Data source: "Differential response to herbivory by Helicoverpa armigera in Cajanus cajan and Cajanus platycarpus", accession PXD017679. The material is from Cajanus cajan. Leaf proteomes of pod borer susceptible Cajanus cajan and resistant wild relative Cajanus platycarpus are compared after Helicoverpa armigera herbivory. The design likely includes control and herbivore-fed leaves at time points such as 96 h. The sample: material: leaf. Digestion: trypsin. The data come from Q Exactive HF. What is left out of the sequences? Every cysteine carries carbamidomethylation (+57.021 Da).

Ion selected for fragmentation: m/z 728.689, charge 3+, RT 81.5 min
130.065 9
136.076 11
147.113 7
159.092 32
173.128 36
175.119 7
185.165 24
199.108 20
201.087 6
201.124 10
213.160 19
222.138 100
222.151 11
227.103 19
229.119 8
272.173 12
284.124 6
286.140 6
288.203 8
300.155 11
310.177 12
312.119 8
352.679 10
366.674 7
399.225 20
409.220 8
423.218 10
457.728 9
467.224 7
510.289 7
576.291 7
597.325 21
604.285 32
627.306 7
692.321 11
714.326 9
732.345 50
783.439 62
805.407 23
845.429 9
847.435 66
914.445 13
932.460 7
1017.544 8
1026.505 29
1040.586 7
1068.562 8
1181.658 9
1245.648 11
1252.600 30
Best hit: SLEHHQISPEGWWSSLYK (near certain, 99%)
Formula: C101H142N26O29; Monoisotopic mass: 2183.0436 Da; Bonds covered: 11 of 17; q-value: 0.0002; From protein: ABC-type xenobiotic transporter (KK1_031527, A0A151RW98); Position in protein: 1567-1584; Organism: Cajanus cajan; Residues whose order the peaks leave open: S1-L2, E3-H4, P9-E10, G11-W13, S15-L16
Fragment annotation:
732.345,b6
173.128,a2
159.092,imm. W
604.285,b5
1252.600,y10
1026.505,y8
597.325,y5
199.108,internal-PE-28
227.103,internal-PE
914.445,b8-18
310.177,y2
136.076,imm. Y
692.321,b12-18^2
201.124,b2
423.218,b7^2
457.728,b8-18^2
714.326,b6-18
845.429,b7
932.460,b8
510.289,y4
366.674,b6^2
576.291,a5
467.224,b4
147.113,y1
284.124,internal-PEG